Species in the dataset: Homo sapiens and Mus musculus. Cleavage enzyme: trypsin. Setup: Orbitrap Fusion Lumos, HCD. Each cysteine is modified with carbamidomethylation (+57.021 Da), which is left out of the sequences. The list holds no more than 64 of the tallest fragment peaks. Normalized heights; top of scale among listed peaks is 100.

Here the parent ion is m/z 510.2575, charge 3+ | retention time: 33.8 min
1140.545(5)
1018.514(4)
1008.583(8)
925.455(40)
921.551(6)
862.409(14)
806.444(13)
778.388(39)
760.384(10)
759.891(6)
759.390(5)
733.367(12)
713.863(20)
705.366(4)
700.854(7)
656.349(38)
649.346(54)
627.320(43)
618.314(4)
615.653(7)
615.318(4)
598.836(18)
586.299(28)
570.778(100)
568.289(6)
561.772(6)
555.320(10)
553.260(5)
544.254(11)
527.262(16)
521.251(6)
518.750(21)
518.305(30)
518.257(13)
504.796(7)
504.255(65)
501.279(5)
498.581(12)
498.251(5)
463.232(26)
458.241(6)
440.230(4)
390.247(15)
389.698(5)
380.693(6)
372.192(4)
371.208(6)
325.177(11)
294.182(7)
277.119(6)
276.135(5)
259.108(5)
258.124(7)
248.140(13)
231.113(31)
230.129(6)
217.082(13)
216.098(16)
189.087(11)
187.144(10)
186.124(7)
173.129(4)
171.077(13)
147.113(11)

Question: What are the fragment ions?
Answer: y1 = 147.113; y3 = 390.247; y4 = 518.305; y5 = 649.346; y5++ = 325.177; y6 = 778.388; y6++ = 389.698; y7 = 925.455; y7++ = 463.232; y8++ = 527.262; y9 = 1140.545; y9++ = 570.778; y10++ = 627.320; y11++ = 700.854; b2 = 276.135; y4-NH3 = 501.279; y6-H2O = 760.384; y6-H2O++ = 380.693; y8-H2O++ = 518.257; y8-NH3++ = 518.750; y9-H2O++ = 561.772; y10-H2O++ = 618.314; b2-H2O = 258.124; b2-NH3 = 259.108; b3-H2O = 371.208; b3-NH3 = 372.192; b4-H2O = 458.241; b5-H2O = 586.299; b6-H2O = 733.367; b7-H2O = 862.409; a2 = 248.140; precursor-H2O+++ = 504.255; internal-SQ = 216.098; internal-FE = 277.119

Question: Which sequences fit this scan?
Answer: QFLSQFEMQSRK
Probability: 99%
Runners-up: nothing close

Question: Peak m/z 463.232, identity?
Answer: m/z 463.232 is assigned as y7++, that is, the last 7 residues (FEMQSRK), charge 2+.

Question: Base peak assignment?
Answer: m/z 570.778 is assigned as y9++, that is, the last 9 residues (SQFEMQSRK), charge 2+.

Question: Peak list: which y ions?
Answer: y1, y3, y4, y5, y6, y7, y8, y9, y10 and y11.

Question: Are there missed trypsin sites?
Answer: No cut occurred after R11, so the count is 1.